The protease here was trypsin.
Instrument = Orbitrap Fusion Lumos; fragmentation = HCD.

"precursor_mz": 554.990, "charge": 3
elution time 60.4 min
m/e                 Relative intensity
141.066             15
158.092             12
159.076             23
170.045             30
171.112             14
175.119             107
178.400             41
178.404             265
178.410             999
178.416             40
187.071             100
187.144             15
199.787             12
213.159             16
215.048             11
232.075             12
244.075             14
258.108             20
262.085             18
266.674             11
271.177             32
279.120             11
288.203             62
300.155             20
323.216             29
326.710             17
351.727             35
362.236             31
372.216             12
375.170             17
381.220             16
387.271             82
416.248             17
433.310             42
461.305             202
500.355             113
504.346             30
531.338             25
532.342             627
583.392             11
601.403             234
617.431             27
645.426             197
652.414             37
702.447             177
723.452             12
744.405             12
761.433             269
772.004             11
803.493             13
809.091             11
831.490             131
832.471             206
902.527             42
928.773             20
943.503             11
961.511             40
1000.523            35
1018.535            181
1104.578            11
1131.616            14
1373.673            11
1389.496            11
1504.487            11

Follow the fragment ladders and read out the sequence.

For precursor m/z 554.990 and charge 3+: neutral mass 1661.948 Da.

The y ions, taken from the C-terminus, build up from water plus a proton (19.018):
y1 175.119: +156.101 = R
y2 288.203: +113.084 = L/I
y3 387.271: +99.068 = V
y4 500.355: +113.084 = L/I
y5 601.403: +101.048 = T
y6 761.433: +160.030 = C(+57.02)
y7 832.471: +71.038 = A
y8 961.511: +129.040 = E
y9 1018.535: +57.024 = G
y10 1131.616: +113.081 = L/I
What is left from the last y ion to MH+: 531.34 = a gap that fits A + R, or L/I + N, or Q + V, after taking off the terminal +304.21 (order open)

b series | from N-terminus | start H+ (1.007):
b1 362.236: +361.229 = G with the terminal +304.21
b2 461.305: +99.069 = V
b3 532.342: +71.037 = A
b4 645.426: +113.084 = L/I
b5 702.447: +57.021 = G
b6 831.490: +129.043 = E
b7 902.527: +71.037 = A

(+304.21)-GVALGEAC(+57.02)TIVLR is the matched peptide, and its calculated mass is 1661.946 Da. Note that the steps do not separate L from I.

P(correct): 0.99
Ions assigned: {"y1": 175.119, "y2": 288.203, "y3": 387.271, "y4": 500.355, "y5": 601.403, "y6": 761.433, "y6²⁺": 381.220, "y7": 832.471, "y8": 961.511, "y9": 1018.535, "y10": 1131.616, "b1": 362.236, "b2": 461.305, "b3": 532.342, "b4": 645.426, "b5": 702.447, "b6": 831.490, "b7": 902.527, "y1-NH3": 158.092, "y2-NH3": 271.177, "y5-H2O": 583.392, "y6-NH3": 744.405, "y6-H2O²⁺": 372.216, "y8-H2O": 943.503, "y9-H2O": 1000.523, "a2": 433.310, "a3": 504.346, "a4": 617.431, "a6": 803.493, "int. GE-CO": 159.076, "int. VA": 171.112, "int. GE": 187.071, "int. IV": 213.159, "int. AC(+57.02)": 232.075, "int. C(+57.02)T-H2O": 244.075, "int. GEA": 258.108, "int. C(+57.02)T": 262.085, "int. LGE": 300.155, "int. C(+57.02)TI": 375.170}